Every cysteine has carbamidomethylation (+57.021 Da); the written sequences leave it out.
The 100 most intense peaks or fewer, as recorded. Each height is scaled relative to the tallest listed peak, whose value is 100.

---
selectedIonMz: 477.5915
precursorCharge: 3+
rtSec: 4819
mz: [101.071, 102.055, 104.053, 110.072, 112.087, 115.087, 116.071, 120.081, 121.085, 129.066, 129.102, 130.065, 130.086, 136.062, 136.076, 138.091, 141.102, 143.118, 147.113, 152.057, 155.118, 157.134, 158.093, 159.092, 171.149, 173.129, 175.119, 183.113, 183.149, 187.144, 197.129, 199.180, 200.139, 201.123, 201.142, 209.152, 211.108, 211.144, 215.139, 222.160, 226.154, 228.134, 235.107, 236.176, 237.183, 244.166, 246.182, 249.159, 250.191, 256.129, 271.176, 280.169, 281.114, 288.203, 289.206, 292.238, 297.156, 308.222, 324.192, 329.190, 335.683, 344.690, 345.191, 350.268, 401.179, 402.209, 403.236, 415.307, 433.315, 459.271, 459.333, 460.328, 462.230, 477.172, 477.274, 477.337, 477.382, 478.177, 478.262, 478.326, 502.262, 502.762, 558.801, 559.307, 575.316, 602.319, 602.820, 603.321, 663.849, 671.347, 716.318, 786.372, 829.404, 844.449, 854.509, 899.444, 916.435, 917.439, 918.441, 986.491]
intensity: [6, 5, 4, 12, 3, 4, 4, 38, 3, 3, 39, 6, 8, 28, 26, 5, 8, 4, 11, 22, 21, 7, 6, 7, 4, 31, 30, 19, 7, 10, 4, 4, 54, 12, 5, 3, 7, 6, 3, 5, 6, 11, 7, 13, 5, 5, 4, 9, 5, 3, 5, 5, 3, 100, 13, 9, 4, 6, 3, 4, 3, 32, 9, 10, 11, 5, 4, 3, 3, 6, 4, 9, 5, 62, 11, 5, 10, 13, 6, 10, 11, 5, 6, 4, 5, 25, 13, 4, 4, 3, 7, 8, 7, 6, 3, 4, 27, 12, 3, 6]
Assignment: NLSLSIDERDLR
Match probability: 99%
Error: +0.1 ppm | Explained intensity: 36% | From protein: RNA-binding protein 12B (RBM12B, Q8IXT5) | Neutral mass: 1429.753 Da | Residues the ladder does not order: N1-L2, S5-D7, R9-D10
Peak labels:
  175.119 y1
  288.203 y2
  280.169 y4++
  344.690 y5++
  502.262 y8++
  558.801 y9++
  602.319 y10++
  228.134 b2
  158.093 y1-NH3
  271.176 y2-NH3
  671.347 y5-NH3
  335.683 y5-H2O++
  786.372 y6-NH3
  986.491 y8-NH3
  211.108 b2-NH3
  297.156 b3-H2O
  200.139 a2
  401.179 internal DER
  102.055 immonium E
  112.087 immonium R-NH3
  201.142 a2 isotope
  289.206 y2 isotope
  345.191 y5++ isotope
  502.762 y8++ isotope
  559.307 y9++ isotope
  602.820 y10++ isotope
  603.321 y10++ 2nd isotope

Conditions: The sample material stems from Homo sapiens. Experimental condition: material: peripheral blood mononuclear cells; treatment: inflammatory stimulation; extract: nuclear proteins; method: Q Exactive LC-MS/MS. The proteins underwent trypsin digestion. How were the ions fragmented? By HCD.